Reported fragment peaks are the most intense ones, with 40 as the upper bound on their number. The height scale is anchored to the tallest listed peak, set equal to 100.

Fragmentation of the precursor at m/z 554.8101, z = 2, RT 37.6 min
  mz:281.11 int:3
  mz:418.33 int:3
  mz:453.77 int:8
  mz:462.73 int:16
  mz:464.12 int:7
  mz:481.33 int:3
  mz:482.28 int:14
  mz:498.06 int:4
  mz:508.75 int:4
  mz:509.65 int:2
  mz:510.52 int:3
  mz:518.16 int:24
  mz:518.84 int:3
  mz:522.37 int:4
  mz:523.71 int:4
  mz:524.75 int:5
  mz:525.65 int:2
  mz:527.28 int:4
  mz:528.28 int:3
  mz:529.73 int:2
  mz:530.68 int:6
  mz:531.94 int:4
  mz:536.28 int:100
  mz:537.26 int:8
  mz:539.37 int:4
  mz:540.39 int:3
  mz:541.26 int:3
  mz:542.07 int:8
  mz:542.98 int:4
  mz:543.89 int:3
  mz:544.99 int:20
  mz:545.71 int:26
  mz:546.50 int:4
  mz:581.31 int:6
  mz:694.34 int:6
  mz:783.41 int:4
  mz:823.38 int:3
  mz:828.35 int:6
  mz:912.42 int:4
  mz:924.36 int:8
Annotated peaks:
m/z 281.11: y2
m/z 418.33: y3
m/z 462.73: y7++
m/z 545.71: prec-H2O++
m/z 581.31: y4
m/z 694.34: y5
m/z 823.38: y6
m/z 828.35: b7
m/z 924.36: y7
Candidate sequences: {"LATELYHQK[Label:13C(6)]": "very high, 99%"}
Modifications: a heavy SILAC label on K9 | Monoisotopic mass: 1107.6020 Da | Precursor error: +3.3 ppm | Backbone bonds with an ion: 6 of 8 | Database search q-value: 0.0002 | Protein's organism: Mus musculus | Precursor neutral mass: 1107.606 Da | Order not shown by the fragments: L1-A2, Q8-K9

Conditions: The material is from Mus musculus. Experimental condition: strain: TtT/GF; material: cultured cells; silac mix: vehicle (light) and SB431542 TGFβ receptor I inhibitor (heavy); fraction: fraction 16. Protein cleavage by trypsin. Data acquired on LTQ Orbitrap. Fragment tolerance: 0.5 m/z.